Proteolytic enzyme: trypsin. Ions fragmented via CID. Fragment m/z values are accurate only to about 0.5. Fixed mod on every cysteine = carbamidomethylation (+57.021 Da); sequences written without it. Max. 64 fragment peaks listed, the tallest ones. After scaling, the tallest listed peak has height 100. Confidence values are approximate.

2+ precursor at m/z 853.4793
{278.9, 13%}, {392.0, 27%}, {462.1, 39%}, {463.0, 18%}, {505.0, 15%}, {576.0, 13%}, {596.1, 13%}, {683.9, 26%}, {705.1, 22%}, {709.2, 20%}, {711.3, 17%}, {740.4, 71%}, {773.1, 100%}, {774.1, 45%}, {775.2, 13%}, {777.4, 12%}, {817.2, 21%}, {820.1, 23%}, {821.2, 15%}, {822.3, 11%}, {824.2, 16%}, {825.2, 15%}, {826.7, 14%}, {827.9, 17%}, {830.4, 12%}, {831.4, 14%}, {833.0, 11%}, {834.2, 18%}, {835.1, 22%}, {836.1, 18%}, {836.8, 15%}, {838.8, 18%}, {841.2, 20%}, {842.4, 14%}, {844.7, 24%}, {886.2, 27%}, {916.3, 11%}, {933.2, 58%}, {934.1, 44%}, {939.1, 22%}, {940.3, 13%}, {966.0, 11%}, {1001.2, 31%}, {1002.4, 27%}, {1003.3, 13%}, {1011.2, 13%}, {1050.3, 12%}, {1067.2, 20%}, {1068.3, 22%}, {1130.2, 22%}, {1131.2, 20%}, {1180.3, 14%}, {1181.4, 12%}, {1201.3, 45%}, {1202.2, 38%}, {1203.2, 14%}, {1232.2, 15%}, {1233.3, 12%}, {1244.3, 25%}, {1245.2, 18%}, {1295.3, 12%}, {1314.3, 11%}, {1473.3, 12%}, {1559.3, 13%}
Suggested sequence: LILADIQDDLGHALAK - 0.99
Chemical formula: C76H128N20O24
Calculated monoisotopic mass: 1704.9410 Da
Mass error: +1.8 ppm
Share of listed intensity explained: 12%
Backbone bonds with an ion: 5 of 15
Stretches of unproven order: A4-D8, G11-K16
What each peak is:
740.4 y_14^2
683.9 y_13^2
844.7 precursor-H2O^2
709.2 y_7
824.2 y_8
596.1 y_6